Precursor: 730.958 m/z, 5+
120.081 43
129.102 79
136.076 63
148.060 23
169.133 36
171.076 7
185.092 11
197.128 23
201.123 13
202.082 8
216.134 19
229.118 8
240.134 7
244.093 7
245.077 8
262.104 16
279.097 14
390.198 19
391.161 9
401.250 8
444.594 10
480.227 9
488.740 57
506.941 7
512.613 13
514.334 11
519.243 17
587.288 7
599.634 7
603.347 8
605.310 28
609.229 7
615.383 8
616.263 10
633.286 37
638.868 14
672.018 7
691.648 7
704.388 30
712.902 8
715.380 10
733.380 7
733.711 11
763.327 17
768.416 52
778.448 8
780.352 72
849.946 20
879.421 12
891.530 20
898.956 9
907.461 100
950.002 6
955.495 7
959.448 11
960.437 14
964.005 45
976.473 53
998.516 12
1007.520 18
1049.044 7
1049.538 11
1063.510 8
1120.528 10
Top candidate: SKGKITYLKGEAMQYDLSTTGGNSGSPVFNEKNE (99%)
Modified residues: none
Elemental formula: C157H248N42O56S
Calculated mass: 3649.7570 Da
Intensity explained: 85%
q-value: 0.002
Organism: Staphylococcus aureus
Measured neutral mass: 3649.754 Da
Residues the ladder does not order: S1-K2, G3-K4, K9-E11, T19-S24
Peak labels:
120.081 43 immonium F
129.102 79 none
136.076 63 immonium Y
148.060 23 y1
169.133 36 internal-PV-CO
171.076 7 none
185.092 11 internal-SP
197.128 23 internal-PV
201.123 13 internal-LS
202.082 8 internal-NS
216.134 19 b2
229.118 8 internal-DL
240.134 7 none
244.093 7 y2-H2O
245.077 8 y2-NH3
262.104 16 y2
279.097 14 internal-YD
390.198 19 y3
391.161 9 internal-FNE
401.250 8 b4
444.594 10 none
480.227 9 y8-NH3++
488.740 57 y8++
506.941 7 none
512.613 13 b14+++
514.334 11 b5
519.243 17 y4
587.288 7 none
599.634 7 none
603.347 8 b11++
605.310 28 b16+++
609.229 7 none
615.383 8 b6
616.263 10 y5-NH3
633.286 37 y5
638.868 14 b12++
672.018 7 b18+++
691.648 7 none
704.388 30 b13++
712.902 8 none
715.380 10 internal-PVFNEK
733.380 7 none
733.711 11 none
763.327 17 y6-NH3
768.416 52 b14++
778.448 8 b7
780.352 72 y6
849.946 20 b15++
879.421 12 y7
891.530 20 b8
898.956 9 b16-NH3++
907.461 100 b16++
950.002 6 none
955.495 7 b17-NH3++
959.448 11 y8-NH3
960.437 14 none
964.005 45 b17++
976.473 53 y8
998.516 12 b18-H2O++
1007.520 18 b18++
1049.044 7 b19-H2O++
1049.538 11 b19-NH3++
1063.510 8 y9
1120.528 10 y10

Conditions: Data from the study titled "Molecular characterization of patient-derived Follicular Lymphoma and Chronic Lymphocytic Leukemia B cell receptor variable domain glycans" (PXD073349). Biological source: Homo sapiens. The study characterises N-glycans occupying variable domain glycosylation sites of B cell receptors from patient-derived follicular lymphoma tumours, with chronic lymphocytic leukemia B cell clones as comparators. Immunoglobulins (IgG and IgM BCRs) were separated on gels and bands were digested and analysed by glycopeptide LC-MS; molecular dynamics relates glycan processing to site accessibility. Gel bands reduced (DTT), alkylated (iodoacetamide), in-gel trypsin digestion, optionally followed by endo Glu-C; C18 nanoHPLC (50 cm) coupled to Orbitrap Exploris 480, DDA Top20 HCD with HexNAc oxonium (204.087) triggered stepped-energy MS2. Conditions of this sample: material: B cell receptor immunoglobulin (gel band); isotype: IgM. Cleavage enzyme: Glu-C. Acquisition was done on Orbitrap Exploris 480.